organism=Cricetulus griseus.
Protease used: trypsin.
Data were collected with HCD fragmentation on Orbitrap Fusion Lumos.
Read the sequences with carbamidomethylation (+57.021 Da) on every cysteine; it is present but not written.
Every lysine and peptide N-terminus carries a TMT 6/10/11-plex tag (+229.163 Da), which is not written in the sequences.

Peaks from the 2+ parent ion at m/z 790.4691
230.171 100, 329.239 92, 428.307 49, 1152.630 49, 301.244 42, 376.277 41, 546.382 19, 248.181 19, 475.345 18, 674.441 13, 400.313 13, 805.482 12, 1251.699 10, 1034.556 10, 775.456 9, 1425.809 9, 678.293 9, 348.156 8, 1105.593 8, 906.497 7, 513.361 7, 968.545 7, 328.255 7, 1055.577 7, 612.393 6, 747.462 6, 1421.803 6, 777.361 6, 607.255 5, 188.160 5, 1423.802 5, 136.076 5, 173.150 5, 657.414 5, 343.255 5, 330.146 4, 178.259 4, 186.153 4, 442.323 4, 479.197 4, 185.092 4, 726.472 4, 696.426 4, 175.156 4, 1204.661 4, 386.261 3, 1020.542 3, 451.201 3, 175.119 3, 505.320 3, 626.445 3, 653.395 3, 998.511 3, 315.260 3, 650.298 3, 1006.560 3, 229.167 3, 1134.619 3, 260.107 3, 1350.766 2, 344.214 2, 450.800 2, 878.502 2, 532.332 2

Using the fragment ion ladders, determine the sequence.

The neutral mass calculated from the precursor m/z 790.4691 and charge 2+ is 1578.924 Da.

y series, read from the C-terminus, starting from water plus a proton (19.018):
y1 376.277: +357.259 = K(+229.16)
y2 475.345: +99.068 = V
y3 546.382: +71.037 = A
y4 674.441: +128.059 = Q
y5 805.482: +131.041 = M
y6 968.545: +163.063 = Y
y7 1055.577: +87.032 = S
y8 1152.630: +97.053 = P
y9 1251.699: +99.069 = V
Final y -> MH+: 328.23 = V with the terminal +229.16

b ions, from the N-terminus, starting at a proton (1.007):
b1 329.239: +328.232 = V with the terminal +229.16
b2 428.307: +99.068 = V
b4 612.393: +184.086 = a gap that fits P + S (order open)
b5 775.456: +163.063 = Y
b6 906.497: +131.041 = M
b7 1034.556: +128.059 = Q
b8 1105.593: +71.037 = A
b9 1204.661: +99.068 = V
Step from the final b ion to the whole peptide (MH+ - H2O): 357.26 = K(+229.16)

We match the spectrum to VVPSYMQAVK, calculated mass 1578.921 Da.

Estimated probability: 99%
Peak labels: 376.277 [y1] | 475.345 [y2] | 546.382 [y3] | 674.441 [y4] | 805.482 [y5] | 968.545 [y6] | 1055.577 [y7] | 1152.630 [y8] | 1251.699 [y9] | 329.239 [b1] | 428.307 [b2] | 612.393 [b4] | 775.456 [b5] | 906.497 [b6] | 1034.556 [b7] | 1105.593 [b8] | 1204.661 [b9] | 657.414 [y4-17] | 1134.619 [y8-18] | 301.244 [a1] | 400.313 [a2] | 747.462 [a5] | 878.502 [a6] | 1006.560 [a7] | 185.092 [int(PS)] | 260.107 [int(MQ)] | 330.146 [int(PSY-18)] | 348.156 [int(PSY)] | 479.197 [int(PSYM)] | 607.255 [int(PSYMQ)] | 678.293 [int(PSYMQA)] | 136.076 [Imm-Y] | 230.171 [whole tag]